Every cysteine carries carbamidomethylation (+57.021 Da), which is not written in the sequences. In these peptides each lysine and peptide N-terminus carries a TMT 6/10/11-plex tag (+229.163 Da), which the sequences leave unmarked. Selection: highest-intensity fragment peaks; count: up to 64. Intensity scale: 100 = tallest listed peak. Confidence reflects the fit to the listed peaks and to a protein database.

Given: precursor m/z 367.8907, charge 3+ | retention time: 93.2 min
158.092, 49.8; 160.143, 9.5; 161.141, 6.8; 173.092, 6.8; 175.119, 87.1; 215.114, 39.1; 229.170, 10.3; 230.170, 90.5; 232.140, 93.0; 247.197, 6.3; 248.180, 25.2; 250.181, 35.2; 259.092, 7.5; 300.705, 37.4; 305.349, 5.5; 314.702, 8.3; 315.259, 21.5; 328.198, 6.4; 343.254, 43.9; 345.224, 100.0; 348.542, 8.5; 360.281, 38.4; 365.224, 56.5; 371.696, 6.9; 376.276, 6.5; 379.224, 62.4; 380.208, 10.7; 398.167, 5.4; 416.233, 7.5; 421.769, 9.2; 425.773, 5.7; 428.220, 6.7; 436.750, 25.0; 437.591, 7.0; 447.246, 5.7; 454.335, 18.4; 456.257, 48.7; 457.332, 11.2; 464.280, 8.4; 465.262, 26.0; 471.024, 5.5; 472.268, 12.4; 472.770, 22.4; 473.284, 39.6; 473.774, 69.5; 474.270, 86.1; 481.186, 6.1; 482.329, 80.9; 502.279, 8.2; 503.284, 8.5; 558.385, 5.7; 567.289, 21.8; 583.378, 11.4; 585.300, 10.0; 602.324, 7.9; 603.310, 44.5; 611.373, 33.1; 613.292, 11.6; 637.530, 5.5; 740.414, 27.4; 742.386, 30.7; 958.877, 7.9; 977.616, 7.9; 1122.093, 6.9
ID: LREELGR (likely) or IREELGR (long shot)
Labelled peaks, assuming the first:
175.119: y1
232.140: y2
345.224: y3
474.270: y4
603.310: y5
380.208: y6++
343.254: b1
250.181: b2++
314.702: b3++
379.224: b4++
464.280: b6++
158.092: y1-NH3
215.114: y2-NH3
328.198: y3-NH3
456.257: y4-H2O
585.300: y5-H2O
742.386: y6-NH3
371.696: y6-NH3++
482.329: b2-NH3
611.373: b3-NH3
740.414: b4-NH3
315.259: a1
259.092: EE internal
230.170: whole tag

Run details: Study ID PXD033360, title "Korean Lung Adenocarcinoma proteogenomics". The analysed material came from Homo sapiens. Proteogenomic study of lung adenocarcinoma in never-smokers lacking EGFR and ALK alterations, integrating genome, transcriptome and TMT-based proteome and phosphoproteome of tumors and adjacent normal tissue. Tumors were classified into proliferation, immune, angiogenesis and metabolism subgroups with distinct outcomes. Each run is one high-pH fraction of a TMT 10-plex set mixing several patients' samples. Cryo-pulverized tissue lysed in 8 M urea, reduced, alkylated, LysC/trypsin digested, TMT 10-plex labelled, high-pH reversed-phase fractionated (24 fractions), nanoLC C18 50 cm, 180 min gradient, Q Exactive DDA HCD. Conditions of this sample: material: lung tissue; clinical group: never-smoker lung adenocarcinoma without EGFR or ALK alteration; extract: tryptic peptides, high-pH reversed-phase fraction, global proteome; fraction: 8. Digested with trypsin. For these measurements the instrument was Q Exactive and fragmentation was done by HCD.